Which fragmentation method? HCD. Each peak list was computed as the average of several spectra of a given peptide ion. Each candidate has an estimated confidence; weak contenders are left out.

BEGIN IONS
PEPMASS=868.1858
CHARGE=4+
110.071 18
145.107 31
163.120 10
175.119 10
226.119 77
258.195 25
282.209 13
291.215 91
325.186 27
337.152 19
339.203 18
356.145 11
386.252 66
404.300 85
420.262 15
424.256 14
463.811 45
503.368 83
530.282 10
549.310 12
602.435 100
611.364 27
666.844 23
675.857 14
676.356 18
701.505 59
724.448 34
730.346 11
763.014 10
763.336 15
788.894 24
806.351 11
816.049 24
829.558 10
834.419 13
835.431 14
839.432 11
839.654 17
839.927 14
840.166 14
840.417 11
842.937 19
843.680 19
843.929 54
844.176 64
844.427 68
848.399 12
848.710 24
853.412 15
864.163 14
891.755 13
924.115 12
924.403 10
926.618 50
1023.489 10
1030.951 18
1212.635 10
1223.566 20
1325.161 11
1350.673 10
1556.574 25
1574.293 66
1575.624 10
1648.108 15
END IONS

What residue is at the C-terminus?
It is lysine (K).

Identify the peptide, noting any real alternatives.
* (itraq4)-IQPQLPDEDGNHS(ph)DK(itraq4)EDEQPQVVVLK(itraq4): 0.99

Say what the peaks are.
H immonium = 110.071, intact tag = 145.107, internal QP = 226.119, b1 = 258.195, y1 = 291.215, internal PQV = 325.186, internal PQL = 339.203, b2 = 386.252, y2 = 404.300, internal PQVV = 424.256, y7^2 = 463.811, y3 = 503.368, y4 = 602.435, b4 = 611.364, y5 = 701.505, b5 = 724.448, b17^3 = 763.014, b17^3 13C = 763.336, y6 = 829.558, b19^3 = 848.710, y7 = 926.618, b19-H3PO4^2 = 1223.566

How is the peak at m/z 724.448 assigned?
m/z 724.448 is due to b5, that is, the first 5 residues (IQPQL), charge 1+.

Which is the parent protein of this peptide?
Uncharacterized protein KIAA1143 homolog (Q8K039), residues 38 to 63.

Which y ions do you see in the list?
y1, y2, y3, y4, y5, y6 and y7.